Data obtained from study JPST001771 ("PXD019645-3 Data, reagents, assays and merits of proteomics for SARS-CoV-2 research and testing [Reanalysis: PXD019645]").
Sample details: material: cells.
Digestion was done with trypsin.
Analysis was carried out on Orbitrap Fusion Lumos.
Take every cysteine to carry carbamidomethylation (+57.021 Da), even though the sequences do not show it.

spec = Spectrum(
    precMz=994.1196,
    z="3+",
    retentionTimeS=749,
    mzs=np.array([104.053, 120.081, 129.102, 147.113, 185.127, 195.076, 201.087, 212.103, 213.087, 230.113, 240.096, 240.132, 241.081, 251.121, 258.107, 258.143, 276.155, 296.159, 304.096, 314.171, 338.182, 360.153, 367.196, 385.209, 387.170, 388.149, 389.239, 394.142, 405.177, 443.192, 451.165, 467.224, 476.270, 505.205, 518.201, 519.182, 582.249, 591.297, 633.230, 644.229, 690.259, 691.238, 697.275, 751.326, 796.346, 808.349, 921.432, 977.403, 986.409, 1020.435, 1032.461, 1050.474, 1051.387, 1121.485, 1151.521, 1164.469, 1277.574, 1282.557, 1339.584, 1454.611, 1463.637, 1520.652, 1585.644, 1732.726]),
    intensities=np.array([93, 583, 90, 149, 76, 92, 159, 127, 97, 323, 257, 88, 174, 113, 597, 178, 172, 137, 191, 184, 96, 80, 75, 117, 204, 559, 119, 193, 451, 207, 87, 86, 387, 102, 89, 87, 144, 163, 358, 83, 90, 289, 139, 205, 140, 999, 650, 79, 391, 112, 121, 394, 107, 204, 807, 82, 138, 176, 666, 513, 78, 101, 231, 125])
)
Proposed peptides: {"EALALQGSLEFDDAGGEGVTSHVDDEYR": "strong"}
Modified residues: none | Elemental formula: C126H190N34O50 | Intensity explained: 17% | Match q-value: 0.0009 | Neutral mass: 2979.337 Da | Order not fixed by the main ion series: E1-A2, L5-A14, G16-E17, G18-V19, S21-H22, Y27-R28
Labelled peaks: 120.081 immonium F; 201.087 b2; 296.159 b3-H2O; 314.171 b3; 338.182 y2; 367.196 b4-H2O; 385.209 b4; 467.224 y3; 582.249 y4; 697.275 y5; 796.346 y6; 1020.435 y8; 1121.485 y9; 1277.574 y11; 1463.637 y13; 1520.652 y14